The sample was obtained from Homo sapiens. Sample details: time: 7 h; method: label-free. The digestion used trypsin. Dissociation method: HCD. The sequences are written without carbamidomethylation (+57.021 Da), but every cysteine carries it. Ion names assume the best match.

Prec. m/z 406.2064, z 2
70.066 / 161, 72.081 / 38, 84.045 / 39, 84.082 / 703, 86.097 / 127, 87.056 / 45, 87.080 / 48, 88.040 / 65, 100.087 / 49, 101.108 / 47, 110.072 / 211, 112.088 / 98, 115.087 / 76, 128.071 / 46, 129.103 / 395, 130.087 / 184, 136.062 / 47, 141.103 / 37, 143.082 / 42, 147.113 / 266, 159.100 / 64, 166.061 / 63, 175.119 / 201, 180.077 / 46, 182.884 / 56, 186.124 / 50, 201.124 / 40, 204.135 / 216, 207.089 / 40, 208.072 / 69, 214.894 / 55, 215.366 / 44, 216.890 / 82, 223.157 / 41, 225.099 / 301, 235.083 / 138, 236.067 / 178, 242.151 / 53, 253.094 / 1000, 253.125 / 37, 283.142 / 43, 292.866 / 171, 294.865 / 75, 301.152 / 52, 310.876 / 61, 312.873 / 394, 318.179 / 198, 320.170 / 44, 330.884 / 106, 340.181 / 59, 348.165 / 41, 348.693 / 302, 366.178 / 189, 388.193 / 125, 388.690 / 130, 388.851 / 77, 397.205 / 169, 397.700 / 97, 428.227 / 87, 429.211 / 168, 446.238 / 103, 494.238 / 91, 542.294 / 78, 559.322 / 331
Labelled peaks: [(147.113, "y1"), (204.135, "y2"), (318.179, "y3"), (446.238, "y4"), (559.322, "y5"), (348.693, "y6^2"), (253.094, "b2"), (366.178, "b3"), (494.238, "b4"), (129.103, "y1-18"), (130.087, "y1-17"), (186.124, "y2-18"), (301.152, "y3-17"), (428.227, "y4-18"), (429.211, "y4-17"), (542.294, "y5-17"), (340.181, "y6-17^2"), (235.083, "b2-18"), (348.165, "b3-18"), (88.040, "a1"), (225.099, "a2"), (397.205, "precursor-18^2"), (242.151, "IQ internal"), (84.045, "immonium Q-17"), (84.082, "immonium K-17"), (86.097, "immonium L/I"), (87.056, "immonium N"), (101.108, "immonium K"), (110.072, "immonium H")]
Top candidate: DHIQNGK
Match confidence: almost certain
Mods: none; Chemical formula: C33H54N12O12; Calculated mass: 810.3984 Da; Precursor mass error: -0.2 ppm; Bond coverage: 6 of 6; From protein: Nucleolar RNA helicase 2 (DDX21, Q9NR30); Position in protein: 321-327; Taxon: Homo sapiens; Order not fixed by the main ion series: none